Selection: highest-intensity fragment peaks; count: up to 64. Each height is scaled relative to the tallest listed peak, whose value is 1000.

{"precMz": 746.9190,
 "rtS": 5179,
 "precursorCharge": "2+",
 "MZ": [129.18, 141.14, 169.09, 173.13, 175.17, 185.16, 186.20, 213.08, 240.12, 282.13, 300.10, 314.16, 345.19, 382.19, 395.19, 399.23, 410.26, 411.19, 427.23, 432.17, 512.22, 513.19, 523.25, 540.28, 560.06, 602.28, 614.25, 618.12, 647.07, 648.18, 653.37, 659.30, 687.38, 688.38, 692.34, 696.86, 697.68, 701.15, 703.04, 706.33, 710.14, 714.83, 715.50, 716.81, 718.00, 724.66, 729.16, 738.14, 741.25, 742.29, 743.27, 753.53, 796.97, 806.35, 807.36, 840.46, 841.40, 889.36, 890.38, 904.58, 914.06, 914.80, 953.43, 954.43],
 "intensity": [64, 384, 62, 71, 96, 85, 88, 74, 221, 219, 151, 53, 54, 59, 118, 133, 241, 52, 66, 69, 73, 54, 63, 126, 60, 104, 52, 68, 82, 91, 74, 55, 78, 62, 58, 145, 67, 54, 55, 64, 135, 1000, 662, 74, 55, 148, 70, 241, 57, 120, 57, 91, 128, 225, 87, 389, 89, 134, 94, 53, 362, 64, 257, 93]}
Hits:
1. K[Carbamidomethyl]AGLLFGM[Oxidation]GLSGIR | 65%
2. [Carbamidomethyl]-KAGLLFGM[Oxidation]GLSGIR | 10%
These differ only in where the modification sits.
Peak identities, assuming the first: y9 at 953.43, parent-H2O(2+) at 738.14, b4-NH3 at 410.26, y8 at 806.35, b2-NH3 at 240.12, a4 at 399.23, b5 at 540.28, y6 at 602.28, y1 at 175.17, y9 isotope at 954.43, y8 isotope at 807.36, b6 at 687.38, a5 at 512.22, y4 at 432.17, b4 at 427.23, b5-NH3 at 523.25, a6 at 659.30, y3 at 345.19, b3 at 314.16, b4-NH3 isotope at 411.19

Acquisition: The digest was prepared with trypsin. Ions fragmented via HCD. The fragment scans are low resolution (about ±0.5 m/z).